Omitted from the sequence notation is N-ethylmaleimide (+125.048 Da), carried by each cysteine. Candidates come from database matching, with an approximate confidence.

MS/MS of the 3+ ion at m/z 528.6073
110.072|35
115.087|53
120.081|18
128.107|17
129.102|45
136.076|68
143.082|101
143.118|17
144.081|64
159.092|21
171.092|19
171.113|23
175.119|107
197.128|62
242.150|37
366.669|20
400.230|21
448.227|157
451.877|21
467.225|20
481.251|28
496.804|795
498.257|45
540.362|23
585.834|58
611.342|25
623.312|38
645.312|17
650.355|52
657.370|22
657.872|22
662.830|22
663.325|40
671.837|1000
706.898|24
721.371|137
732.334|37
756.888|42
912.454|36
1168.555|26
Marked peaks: [(175.119, "y1 +R"), (498.257, "y3 +WH"), (611.342, "y4 +I"), (623.312, "y9 2+"), (671.837, "y10 2+ +P"), (448.227, "y10 3+"), (721.371, "y11 2+ +V"), (481.251, "y11 3+"), (756.888, "y12 2+ +A"), (143.082, "b2 +AA"), (242.150, "b3 +V"), (662.830, "y10-H2O 2+"), (663.325, "y10-NH3 2+"), (115.087, "a2"), (143.118, "internal-AV-CO"), (171.113, "internal-AV"), (197.128, "internal-VP"), (732.334, "internal-PGREYE"), (110.072, "H immonium"), (136.076, "Y immonium"), (159.092, "W immonium")]
Rank 1: AAVPGREYEIWHR
Certainty: 99%
Mods: none
Elemental formula: C72H106N22O19
Calculated mass: 1582.8005 Da
Precursor mass error: -0.2 ppm
Backbone bonds with an ion: 7 of 12
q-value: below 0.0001
Residues whose order the peaks leave open: G5-E9, W11-H12

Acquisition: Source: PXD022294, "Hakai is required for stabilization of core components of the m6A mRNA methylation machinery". The sample was prepared from Drosophila melanogaster. Protease: trypsin. The spectra come from Q Exactive Plus, and fragmentation was by HCD.